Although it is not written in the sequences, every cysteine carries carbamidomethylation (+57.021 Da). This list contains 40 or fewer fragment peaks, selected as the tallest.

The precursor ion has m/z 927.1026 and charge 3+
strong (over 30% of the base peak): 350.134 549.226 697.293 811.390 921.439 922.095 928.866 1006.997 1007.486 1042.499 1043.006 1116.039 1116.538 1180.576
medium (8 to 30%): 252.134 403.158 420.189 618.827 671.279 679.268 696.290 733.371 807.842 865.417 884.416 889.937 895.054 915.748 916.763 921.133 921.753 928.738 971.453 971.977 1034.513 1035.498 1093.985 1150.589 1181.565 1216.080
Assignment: EGYAQFAAYNSHYQTQEFPISSIK [0.90]
Elemental formula: C127H179N31O40 | Calculated mass: 2778.2926 Da | Observed mass: 2778.286 Da | Order not shown by the fragments: E1-Y3, A4-Q5, N10-K24
Assigned peaks:
- 350.134: b3
- 403.158: b4-H2O
- 420.189: internal GYAQ
- 549.226: b5
- 679.268: b6-NH3
- 696.290: b6
- 889.937: y15++
- 921.439: precursor-NH3+++
- 971.453: y16++
- 1006.997: y17++
- 1042.499: y18++
- 1043.006: y18++ iso1
- 1116.039: y19++
- 1116.538: y19++ iso1

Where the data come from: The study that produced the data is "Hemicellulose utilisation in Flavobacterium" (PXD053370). Organism: Flavobacterium sp. F52. Protein digestion was performed with trypsin. The mass spectrometer used for acquisition was Orbitrap Fusion.